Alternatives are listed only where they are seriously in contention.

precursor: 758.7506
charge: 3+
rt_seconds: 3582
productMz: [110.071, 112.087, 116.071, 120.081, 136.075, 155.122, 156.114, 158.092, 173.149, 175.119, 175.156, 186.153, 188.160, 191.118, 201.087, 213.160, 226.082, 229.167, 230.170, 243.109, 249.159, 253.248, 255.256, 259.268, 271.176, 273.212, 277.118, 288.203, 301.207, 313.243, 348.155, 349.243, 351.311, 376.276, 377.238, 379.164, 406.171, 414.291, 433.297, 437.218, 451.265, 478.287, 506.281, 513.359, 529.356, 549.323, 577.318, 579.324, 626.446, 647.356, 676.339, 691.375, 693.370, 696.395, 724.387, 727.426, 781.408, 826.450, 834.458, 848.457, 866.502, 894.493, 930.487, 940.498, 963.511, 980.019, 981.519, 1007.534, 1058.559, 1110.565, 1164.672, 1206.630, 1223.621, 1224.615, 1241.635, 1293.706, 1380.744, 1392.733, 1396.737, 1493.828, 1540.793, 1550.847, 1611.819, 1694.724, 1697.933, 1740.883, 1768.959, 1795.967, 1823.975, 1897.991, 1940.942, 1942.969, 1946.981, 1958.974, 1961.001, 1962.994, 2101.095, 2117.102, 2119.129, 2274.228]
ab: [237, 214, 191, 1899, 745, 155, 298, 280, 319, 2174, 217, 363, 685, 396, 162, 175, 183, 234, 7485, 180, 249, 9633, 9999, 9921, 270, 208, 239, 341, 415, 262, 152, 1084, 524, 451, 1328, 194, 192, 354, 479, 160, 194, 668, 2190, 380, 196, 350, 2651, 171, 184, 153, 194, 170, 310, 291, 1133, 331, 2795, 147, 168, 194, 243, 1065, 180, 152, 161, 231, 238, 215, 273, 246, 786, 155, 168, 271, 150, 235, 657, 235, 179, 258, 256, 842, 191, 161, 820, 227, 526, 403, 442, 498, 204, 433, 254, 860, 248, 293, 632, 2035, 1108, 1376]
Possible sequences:
- [+229.1629]-FEAFGLSENK[+229.1629]NQYLR	99%
Error: +3.9 ppm
Explained intensity: 44%
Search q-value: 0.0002
Precursor neutral mass: 2273.230 Da
Matched peaks:
112.087  imm R-NH3
120.081  imm F
136.075  imm Y
158.092  y_1-NH3
175.119  y_1
230.170  intact tag
271.176  y_2-NH3
288.203  y_2
348.155  internal EAF
349.243  a_1
377.238  b_1
406.171  internal NQY
451.265  y_3
478.287  a_2
506.281  b_2
549.323  a_3
577.318  b_3
579.324  y_4
647.356  y_8++
676.339  y_5-NH3
693.370  y_5
696.395  a_4
724.387  b_4
781.408  b_5
848.457  b_11++
866.502  a_6
894.493  b_6
940.498  y_14-H2O++
963.511  b_7-H2O
981.519  b_7
1110.565  b_8
1164.672  y_7
1224.615  b_9
1293.706  y_8
1380.744  y_9
1493.828  y_10
1550.847  y_11
1697.933  y_12
1768.959  y_13
1795.967  a_12
1823.975  b_12
1897.991  y_14
2274.228  precursor

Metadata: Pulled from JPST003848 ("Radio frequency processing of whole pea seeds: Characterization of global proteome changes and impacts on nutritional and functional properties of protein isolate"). The sample originates from Lathyrus oleraceus subsp. oleraceus. Sample conditions: material: seed protein isolate. The digestion used trypsin. Instrument: Q Exactive.